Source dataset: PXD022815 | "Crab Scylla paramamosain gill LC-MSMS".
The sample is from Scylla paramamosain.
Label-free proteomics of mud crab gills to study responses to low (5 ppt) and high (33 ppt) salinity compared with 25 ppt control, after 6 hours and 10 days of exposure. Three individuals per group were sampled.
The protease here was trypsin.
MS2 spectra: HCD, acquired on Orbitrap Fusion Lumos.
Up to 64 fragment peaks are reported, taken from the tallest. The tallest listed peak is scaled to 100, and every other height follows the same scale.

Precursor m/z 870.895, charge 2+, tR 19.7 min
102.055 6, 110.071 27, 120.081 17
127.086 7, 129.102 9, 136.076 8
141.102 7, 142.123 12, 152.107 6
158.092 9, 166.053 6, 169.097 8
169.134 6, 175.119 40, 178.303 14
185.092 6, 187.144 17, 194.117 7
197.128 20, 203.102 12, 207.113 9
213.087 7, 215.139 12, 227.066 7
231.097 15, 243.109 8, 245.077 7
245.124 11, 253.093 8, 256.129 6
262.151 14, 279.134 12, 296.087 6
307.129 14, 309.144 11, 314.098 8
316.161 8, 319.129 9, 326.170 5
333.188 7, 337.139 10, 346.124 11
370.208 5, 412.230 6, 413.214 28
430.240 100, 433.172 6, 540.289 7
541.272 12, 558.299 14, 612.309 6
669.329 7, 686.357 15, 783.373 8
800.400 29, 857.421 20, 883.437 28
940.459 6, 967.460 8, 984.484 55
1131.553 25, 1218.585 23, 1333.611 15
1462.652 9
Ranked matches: {"LTEDSFTM[+15.9949]NQQPASR": "99%"}
PTMs: oxidation on M8 | Calculated mass: 1739.7785 Da | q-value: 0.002 | Species: Scylla paramamosain | Precursor neutral mass: 1739.775 Da | Stretches of unproven order: L1-T2, E3-M8
Fragment ions:
102.055 6 imm. E, 110.071 27 ?, 120.081 17 imm. F
127.086 7 ?, 129.102 9 ?, 136.076 8 ?
141.102 7 int PA-CO, 142.123 12 ?, 152.107 6 ?
158.092 9 y1-NH3, 166.053 6 ?, 169.097 8 int PA
169.134 6 ?, 175.119 40 y1, 178.303 14 ?
185.092 6 ?, 187.144 17 a2, 194.117 7 ?
197.128 20 b2-H2O, 203.102 12 int TE-CO, 207.113 9 ?
213.087 7 int TE-H2O, 215.139 12 b2, 227.066 7 int ED-H2O
231.097 15 int TE, 243.109 8 int NQ, 245.077 7 int ED
245.124 11 y2-NH3, 253.093 8 ?, 256.129 6 int PAS
262.151 14 y2, 279.134 12 ?, 296.087 6 ?
307.129 14 ?, 309.144 11 ?, 314.098 8 ?
316.161 8 y3-NH3, 319.129 9 ?, 326.170 5 b3-H2O
333.188 7 y3, 337.139 10 ?, 346.124 11 int TED
370.208 5 ?, 412.230 6 y4-H2O, 413.214 28 y4-NH3
430.240 100 y4, 433.172 6 ?, 540.289 7 y5-H2O
541.272 12 y5-NH3, 558.299 14 y5, 612.309 6 ?
669.329 7 y6-NH3, 686.357 15 y6, 783.373 8 y7-NH3
800.400 29 y7, 857.421 20 ?, 883.437 28 y8-CH4SO
940.459 6 ?, 967.460 8 ?, 984.484 55 y9-CH4SO
1131.553 25 y10-CH4SO, 1218.585 23 y11-CH4SO, 1333.611 15 y12-CH4SO
1462.652 9 y13-CH4SO